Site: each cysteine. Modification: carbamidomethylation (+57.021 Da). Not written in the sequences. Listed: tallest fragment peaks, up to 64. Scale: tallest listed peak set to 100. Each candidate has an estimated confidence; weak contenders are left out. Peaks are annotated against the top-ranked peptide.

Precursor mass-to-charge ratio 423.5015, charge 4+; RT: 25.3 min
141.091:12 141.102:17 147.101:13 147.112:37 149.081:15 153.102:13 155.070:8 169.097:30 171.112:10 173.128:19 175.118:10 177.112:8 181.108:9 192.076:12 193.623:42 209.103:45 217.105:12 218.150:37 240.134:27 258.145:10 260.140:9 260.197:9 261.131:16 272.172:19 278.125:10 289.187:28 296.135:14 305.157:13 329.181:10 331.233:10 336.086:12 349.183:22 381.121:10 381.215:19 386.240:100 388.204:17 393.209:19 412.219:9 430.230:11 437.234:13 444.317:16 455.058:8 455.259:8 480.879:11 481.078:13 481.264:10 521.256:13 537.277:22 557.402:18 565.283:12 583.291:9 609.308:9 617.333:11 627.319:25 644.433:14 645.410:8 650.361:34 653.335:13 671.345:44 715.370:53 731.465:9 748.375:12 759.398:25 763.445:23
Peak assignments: 147.112 = y1 +K, 218.150 = y2 +A, 289.187 = y3 +A, 386.240 = y4 +P, 193.623 = y4 2+, 209.103 = b2 +AH, 296.135 = b3 +S, 537.277 = b5 +IQ, 650.361 = b6 +I, 763.445 = b7 +I, 278.125 = b3-H2O, 260.140 = b5-H2O 2+, 181.108 = a2, 240.134 = int PAA, 329.181 = int SIQ, 430.230 = int KVDS
Putative peptide: AHSIQIIKVDSIPAAK (confident, 99%)
Modified residues: none
Molecular formula: C76H131N21O22
Cleavages seen: 9 of 15
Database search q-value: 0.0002
Protein match: Large ribosomal subunit protein eL20 (RpL18A, P41093)
Residues: 121-136
Species: Drosophila melanogaster

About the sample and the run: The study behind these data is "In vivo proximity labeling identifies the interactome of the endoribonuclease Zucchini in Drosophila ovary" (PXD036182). Taxonomy: Drosophila melanogaster. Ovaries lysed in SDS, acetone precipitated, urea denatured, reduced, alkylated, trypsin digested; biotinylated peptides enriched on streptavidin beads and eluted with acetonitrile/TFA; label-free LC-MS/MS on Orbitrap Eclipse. Conditions of this sample: material: ovary; extract: streptavidin-enriched biotinylated peptides. The proteins had been digested by trypsin. The fragmentation method was HCD, and the measurements were made on Orbitrap Eclipse.